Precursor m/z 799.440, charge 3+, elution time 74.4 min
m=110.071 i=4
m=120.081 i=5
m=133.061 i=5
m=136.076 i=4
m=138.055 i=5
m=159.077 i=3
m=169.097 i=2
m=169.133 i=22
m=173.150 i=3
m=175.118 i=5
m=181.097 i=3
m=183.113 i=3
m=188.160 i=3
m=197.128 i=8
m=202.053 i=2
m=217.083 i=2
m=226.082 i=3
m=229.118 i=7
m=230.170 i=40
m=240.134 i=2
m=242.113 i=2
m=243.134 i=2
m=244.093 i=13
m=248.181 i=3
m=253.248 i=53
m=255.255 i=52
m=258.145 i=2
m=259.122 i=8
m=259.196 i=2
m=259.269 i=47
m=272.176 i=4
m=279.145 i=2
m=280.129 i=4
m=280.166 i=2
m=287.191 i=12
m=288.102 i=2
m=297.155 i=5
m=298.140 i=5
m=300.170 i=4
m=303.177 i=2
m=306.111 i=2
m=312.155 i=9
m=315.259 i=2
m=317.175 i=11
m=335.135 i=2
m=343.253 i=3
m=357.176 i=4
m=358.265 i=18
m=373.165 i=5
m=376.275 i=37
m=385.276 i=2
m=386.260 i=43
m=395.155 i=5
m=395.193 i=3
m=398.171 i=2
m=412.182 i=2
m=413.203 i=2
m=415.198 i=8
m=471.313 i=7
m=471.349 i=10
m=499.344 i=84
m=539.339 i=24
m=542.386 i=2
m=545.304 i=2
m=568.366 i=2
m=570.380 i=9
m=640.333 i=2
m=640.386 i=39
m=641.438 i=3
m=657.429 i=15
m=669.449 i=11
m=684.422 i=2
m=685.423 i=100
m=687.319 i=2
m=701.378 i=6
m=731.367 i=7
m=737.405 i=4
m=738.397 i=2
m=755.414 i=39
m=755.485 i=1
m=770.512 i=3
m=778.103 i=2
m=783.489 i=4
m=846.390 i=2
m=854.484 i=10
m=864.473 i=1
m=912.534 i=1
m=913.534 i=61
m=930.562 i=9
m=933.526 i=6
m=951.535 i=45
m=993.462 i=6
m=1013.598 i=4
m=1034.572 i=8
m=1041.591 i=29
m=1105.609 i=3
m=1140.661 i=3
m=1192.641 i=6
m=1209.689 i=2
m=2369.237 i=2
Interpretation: (+229.16)-GVIWLDQVSAM(+15.99)PVDTYK(+229.16) [confident, 99%]
Modified residues: a TMT 6/10/11-plex tag on the N-terminus, oxidation on M11 and a TMT 6/10/11-plex tag on K17 | Chemical formula: C104[13C]8H176N22[15N]2O31S | Calculated mass: 2395.2863 Da | Backbone bonds with an ion: 13 of 16
Peak identities: 136.076 [immonium Y]; 159.077 [internal-SA]; 169.133 [internal-PV-CO]; 197.128 [internal-PV]; 217.083 [internal-DT]; 229.118 [internal-LD]; 230.170 [whole tag]; 240.134 [internal-VSA-H2O]; 244.093 [internal-DQ]; 258.145 [internal-VSA]; 259.196 [a1]; 272.176 [internal-IW-CO]; 287.191 [b1]; 288.102 [internal-SAM(+15.99)-H2O]; 300.170 [internal-IW]; 306.111 [internal-SAM(+15.99)]; 312.155 [internal-PVD]; 357.176 [internal-LDQ]; 358.265 [a2]; 376.275 [y1]; 386.260 [b2]; 413.203 [internal-PVDT]; 415.198 [internal-WLD]; 471.349 [a3]; 499.344 [b3]; 539.339 [y2]; 640.386 [y3]; 657.429 [a4]; 685.423 [b4]; 737.405 [y4-H2O]; 755.414 [y4]; 778.103 [precursor-CH4SO+++]; 854.484 [y5]; 913.534 [b6]; 933.526 [y6-H2O]; 951.535 [y6]; 1013.598 [a7]; 1034.572 [y7-CH4SO]; 1041.591 [b7]; 1105.609 [y8-CH4SO]; 1140.661 [b8]; 1192.641 [y9-CH4SO]; 1209.689 [b9-H2O]

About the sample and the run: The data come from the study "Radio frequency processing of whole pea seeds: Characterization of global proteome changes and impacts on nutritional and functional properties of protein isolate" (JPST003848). The specimen is from Lathyrus oleraceus subsp. oleraceus. The sample: material: seed protein isolate. Digestion enzyme: trypsin. Note that the instrument was Q Exactive.